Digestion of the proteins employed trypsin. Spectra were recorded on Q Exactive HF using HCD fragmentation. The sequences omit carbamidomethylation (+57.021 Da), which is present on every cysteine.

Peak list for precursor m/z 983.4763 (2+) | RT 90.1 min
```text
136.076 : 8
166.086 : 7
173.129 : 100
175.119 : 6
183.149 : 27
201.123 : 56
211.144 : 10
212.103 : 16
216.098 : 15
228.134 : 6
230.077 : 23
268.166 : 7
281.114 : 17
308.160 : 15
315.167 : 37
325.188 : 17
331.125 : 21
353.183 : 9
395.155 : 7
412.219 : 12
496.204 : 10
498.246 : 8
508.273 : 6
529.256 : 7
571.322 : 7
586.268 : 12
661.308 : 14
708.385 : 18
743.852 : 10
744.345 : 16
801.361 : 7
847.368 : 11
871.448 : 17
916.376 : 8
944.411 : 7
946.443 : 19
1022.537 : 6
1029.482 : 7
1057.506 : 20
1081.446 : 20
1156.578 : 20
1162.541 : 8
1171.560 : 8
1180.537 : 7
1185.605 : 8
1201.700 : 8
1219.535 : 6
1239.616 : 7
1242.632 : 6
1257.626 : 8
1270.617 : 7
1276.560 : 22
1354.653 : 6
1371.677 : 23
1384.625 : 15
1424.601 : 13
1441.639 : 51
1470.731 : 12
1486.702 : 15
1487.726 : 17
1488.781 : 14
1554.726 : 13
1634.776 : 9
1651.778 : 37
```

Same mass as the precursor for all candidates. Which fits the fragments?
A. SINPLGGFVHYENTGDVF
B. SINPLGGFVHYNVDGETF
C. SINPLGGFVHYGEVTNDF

Answer C: SINPLGGFVHYGEVTNDF. Compare the matched b and y ions: 13 for A, 13 for B and 18 for C.

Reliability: confident
Annotated peaks: [(166.09, "y(1)"), (281.11, "y(2)"), (395.16, "y(3)"), (496.20, "y(4)"), (944.41, "y(8)"), (1180.54, "y(10)"), (1384.63, "y(12)"), (1441.64, "y(13)"), (1554.73, "y(14)"), (1651.78, "y(15)"), (201.12, "b(2)"), (315.17, "b(3)"), (412.22, "b(4)"), (1022.54, "b(10)"), (1185.61, "b(11)"), (1242.63, "b(12)"), (1371.68, "b(13)"), (1470.73, "b(14)"), (1424.60, "y(13)-NH3"), (508.27, "b(5)-NH3"), (1354.65, "b(13)-NH3"), (173.13, "a(2)"), (183.15, "int. PL-CO"), (211.14, "int. PL"), (212.10, "int. NP"), (216.10, "int. TN"), (228.13, "int. IN"), (230.08, "int. ND"), (268.17, "int. PLG"), (325.19, "int. INP"), (331.13, "int. TND"), (571.32, "int. PLGGFV"), (136.08, "imm Y")]